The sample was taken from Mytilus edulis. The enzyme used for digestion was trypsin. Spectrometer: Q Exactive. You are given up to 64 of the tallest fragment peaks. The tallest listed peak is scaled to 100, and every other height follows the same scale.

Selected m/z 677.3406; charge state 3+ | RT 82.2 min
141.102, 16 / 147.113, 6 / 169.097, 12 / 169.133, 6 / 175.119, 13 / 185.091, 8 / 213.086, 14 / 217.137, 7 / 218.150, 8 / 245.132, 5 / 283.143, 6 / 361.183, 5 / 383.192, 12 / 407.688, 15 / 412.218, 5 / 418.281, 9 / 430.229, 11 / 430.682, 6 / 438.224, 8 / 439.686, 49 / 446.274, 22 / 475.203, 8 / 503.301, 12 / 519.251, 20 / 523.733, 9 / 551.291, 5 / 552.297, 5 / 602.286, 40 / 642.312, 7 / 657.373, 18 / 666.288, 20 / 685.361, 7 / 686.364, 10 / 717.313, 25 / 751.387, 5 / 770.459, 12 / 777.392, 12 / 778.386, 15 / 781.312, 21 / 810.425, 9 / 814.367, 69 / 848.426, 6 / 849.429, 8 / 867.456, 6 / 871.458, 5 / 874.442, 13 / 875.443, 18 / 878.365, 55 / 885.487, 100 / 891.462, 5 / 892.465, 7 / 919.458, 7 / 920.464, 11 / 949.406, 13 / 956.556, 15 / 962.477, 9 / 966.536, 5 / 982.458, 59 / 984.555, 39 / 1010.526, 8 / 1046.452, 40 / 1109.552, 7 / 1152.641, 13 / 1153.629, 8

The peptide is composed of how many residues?
Its length is 20 residues.

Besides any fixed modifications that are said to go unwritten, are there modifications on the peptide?
Yes. Modification entry: oxidation on M15.

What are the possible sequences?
{"KGFIGPGIDVPAPDM[Oxidation]GTGER": "secure, 99%"}

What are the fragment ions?
175.119 y1+, 361.183 y3+, 519.251 y5+, 666.288 y6+, 781.312 y7+, 878.365 y8+, 439.686 y8++, 949.406 y9+, 475.203 y9++, 1046.452 y10+, 523.733 y10++, 446.274 b4+, 503.301 b5+, 657.373 b7+, 770.459 b8+, 885.487 b9+, 984.555 b10+, 1152.641 b12+, 602.286 y6-CH4SO+, 717.313 y7-CH4SO+, 814.367 y8-CH4SO+, 407.688 y8-CH4SO++, 430.682 y8-H2O++, 982.458 y10-CH4SO+, 169.097 b2-NH3+, 966.536 b10-H2O+, 919.458 b19-H2O++, 418.281 a4+, 956.556 a10+, 185.091 PD-CO internal, 213.086 PD internal, 383.192 PGID internal

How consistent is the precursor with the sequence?
The error is +3.0 ppm, given a calculated m/z of 677.3386.

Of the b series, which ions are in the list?
b4, b5, b7, b8, b9, b10 and b12.